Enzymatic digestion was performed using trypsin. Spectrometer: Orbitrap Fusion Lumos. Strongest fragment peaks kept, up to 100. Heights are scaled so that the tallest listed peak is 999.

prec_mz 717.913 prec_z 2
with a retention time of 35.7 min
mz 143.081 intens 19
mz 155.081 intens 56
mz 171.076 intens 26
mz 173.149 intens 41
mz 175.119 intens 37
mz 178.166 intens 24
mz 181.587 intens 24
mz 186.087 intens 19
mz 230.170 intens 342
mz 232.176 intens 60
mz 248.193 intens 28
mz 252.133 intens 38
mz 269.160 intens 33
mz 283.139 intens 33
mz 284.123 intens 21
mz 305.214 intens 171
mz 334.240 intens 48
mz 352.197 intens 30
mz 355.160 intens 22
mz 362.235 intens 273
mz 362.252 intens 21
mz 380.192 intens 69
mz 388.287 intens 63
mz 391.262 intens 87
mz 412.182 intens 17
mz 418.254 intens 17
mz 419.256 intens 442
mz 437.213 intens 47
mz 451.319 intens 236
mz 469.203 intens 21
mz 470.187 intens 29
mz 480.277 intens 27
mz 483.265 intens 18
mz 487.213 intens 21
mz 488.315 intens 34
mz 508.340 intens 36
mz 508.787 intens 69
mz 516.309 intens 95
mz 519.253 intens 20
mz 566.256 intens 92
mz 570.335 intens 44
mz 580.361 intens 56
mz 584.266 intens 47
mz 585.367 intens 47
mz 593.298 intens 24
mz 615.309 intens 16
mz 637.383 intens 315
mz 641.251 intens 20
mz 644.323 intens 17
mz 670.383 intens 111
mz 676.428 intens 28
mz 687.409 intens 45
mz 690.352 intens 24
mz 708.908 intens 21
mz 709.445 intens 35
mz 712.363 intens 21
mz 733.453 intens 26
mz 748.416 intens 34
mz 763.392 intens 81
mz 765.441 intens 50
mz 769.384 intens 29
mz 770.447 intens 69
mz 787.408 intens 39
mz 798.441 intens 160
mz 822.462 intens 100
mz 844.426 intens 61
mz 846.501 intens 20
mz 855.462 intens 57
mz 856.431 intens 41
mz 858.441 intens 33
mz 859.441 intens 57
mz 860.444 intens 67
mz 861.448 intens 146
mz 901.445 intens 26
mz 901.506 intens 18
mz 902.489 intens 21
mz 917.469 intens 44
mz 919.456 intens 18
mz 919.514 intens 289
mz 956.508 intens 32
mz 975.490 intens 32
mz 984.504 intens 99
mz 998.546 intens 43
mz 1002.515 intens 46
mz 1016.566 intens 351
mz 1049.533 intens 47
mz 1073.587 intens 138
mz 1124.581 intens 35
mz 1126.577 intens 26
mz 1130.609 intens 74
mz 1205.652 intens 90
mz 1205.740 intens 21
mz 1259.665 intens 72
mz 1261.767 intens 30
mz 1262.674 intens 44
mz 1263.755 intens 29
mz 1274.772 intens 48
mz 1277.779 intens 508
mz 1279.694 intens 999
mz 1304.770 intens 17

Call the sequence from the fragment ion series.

The precursor appears at m/z 717.913 with charge 2+; its neutral mass is 1433.811 Da.

With water plus a proton (19.018) as the starting point, the y ladder from the C-terminus reads:
y1 451.319: +432.301 = K(+304.21)
y2 580.361: +129.042 = E
y3 637.383: +57.022 = G
y4 765.441: +128.058 = Q
y5 822.462: +57.021 = G
y6 919.514: +97.052 = P
y7 1016.566: +97.052 = P
y8 1073.587: +57.021 = G
From: last y ion; to: whole peptide (MH+); difference: 361.23 = G with the terminal +304.21

b series, read from the N-terminus, beginning at a proton (1.007):
b1 362.235: +361.228 = G with the terminal +304.21
b2 419.256: +57.021 = G
b3 516.309: +97.053 = P
b5 670.383: +154.074 = a mass that would fit G + P
b6 798.441: +128.058 = Q
b7 855.462: +57.021 = G
b8 984.504: +129.042 = E
Whole peptide (MH+, less water) minus the last b ion: 432.30 = K(+304.21)

The matched peptide is (tmtpro)-GGPPGQGEK(tmtpro), calculated mass 1433.812 Da.

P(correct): 99%
Annotation:
451.319  y1
580.361  y2
637.383  y3
765.441  y4
822.462  y5
919.514  y6
1016.566  y7
508.787  y7^2+
1073.587  y8
362.235  b1
419.256  b2
516.309  b3
670.383  b5
798.441  b6
855.462  b7
984.504  b8
748.416  y4-NH3
901.506  y6-H2O
902.489  y6-NH3
334.240  a1
391.262  a2
488.315  a3
770.447  a6
956.508  a8
708.908  precursor-H2O^2+
252.133  GPP internal
283.139  PGQ internal
380.192  PPGQ internal
437.213  PPGQG internal
469.203  PGQGE internal
566.256  PPGQGE internal
305.214  tag ion